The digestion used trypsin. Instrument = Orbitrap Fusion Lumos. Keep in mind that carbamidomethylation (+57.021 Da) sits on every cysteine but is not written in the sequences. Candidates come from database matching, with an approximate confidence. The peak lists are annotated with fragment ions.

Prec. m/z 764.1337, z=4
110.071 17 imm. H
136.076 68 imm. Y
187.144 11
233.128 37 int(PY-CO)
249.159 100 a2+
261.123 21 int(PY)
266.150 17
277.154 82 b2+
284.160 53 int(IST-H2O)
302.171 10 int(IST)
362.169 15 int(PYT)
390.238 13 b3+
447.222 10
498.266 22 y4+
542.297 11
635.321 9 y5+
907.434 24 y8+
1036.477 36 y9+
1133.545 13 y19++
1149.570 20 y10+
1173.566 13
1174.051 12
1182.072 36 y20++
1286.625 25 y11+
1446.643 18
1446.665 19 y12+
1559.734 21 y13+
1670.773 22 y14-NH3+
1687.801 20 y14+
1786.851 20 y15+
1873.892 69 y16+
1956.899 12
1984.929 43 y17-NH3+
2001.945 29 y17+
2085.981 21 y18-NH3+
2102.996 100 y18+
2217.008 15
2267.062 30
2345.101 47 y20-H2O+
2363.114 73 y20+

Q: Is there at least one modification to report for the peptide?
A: No, there is none to report.

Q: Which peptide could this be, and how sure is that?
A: {"IYISTLPYTQSVQICHIEGSQHHVDK": 0.99}

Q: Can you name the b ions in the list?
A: b2 and b3.

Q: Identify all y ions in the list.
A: y4, y5, y8, y9, y10, y11, y12, y13, y14, y15, y16, y17, y18, y19 and y20.

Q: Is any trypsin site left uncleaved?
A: Zero missed sites.